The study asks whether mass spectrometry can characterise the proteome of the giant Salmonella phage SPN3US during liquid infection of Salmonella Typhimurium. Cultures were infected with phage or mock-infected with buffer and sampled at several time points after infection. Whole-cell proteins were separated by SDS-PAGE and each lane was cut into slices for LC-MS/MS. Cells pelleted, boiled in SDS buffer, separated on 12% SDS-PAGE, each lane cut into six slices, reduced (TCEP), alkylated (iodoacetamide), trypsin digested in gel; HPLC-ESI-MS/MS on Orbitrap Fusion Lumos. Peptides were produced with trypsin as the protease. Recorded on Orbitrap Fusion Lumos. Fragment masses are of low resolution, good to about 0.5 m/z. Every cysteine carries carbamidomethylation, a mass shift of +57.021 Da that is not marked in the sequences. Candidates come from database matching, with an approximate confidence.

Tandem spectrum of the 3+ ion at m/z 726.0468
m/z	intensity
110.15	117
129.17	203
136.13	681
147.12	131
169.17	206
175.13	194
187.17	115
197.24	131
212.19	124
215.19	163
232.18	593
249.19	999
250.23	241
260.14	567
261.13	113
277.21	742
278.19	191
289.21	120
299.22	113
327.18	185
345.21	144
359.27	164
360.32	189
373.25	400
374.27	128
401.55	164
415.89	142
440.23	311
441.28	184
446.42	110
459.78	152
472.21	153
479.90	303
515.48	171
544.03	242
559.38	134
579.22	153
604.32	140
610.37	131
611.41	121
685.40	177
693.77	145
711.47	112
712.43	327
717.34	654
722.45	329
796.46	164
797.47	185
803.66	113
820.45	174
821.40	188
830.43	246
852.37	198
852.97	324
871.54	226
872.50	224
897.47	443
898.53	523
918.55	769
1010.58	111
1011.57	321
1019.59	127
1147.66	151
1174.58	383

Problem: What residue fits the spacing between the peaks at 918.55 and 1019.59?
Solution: Taking the difference yields 101.04, in agreement with threonine (T), residue mass 101.05.

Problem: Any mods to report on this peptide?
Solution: No, none to report.

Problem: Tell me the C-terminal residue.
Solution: Arginine, symbol R.

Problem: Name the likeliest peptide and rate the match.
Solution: SNHHGALIQAGATPVYLEAAR
Probability correct: 99%

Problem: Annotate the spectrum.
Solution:
- y1 +R, 175.13
- y4 +EAA, 446.42
- y5 +L, 559.38
- y6 +Y, 722.45
- y7 +V, 821.40
- y8 +P, 918.55
- y8++, 459.78
- y9 +T, 1019.59
- y11 +GA, 1147.66
- b6, 604.32
- b7 +L, 717.34
- b7++, 359.27
- b8 +I, 830.43
- b8++, 415.89
- b9++ +Q, 479.90
- b10++ +A, 515.48
- b11++ +G, 544.03
- b12++ +A, 579.22
- y3-H2O, 299.22
- immonium H, 110.15
- immonium Y, 136.13

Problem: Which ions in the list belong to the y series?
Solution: y1, y4, y5, y6, y7, y8, y9 and y11.

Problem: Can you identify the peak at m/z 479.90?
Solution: m/z 479.90 is due to b9++, that is, the first 9 residues (SNHHGALIQ), charge 2+.

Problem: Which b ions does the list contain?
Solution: b6, b7, b8, b9, b10, b11 and b12.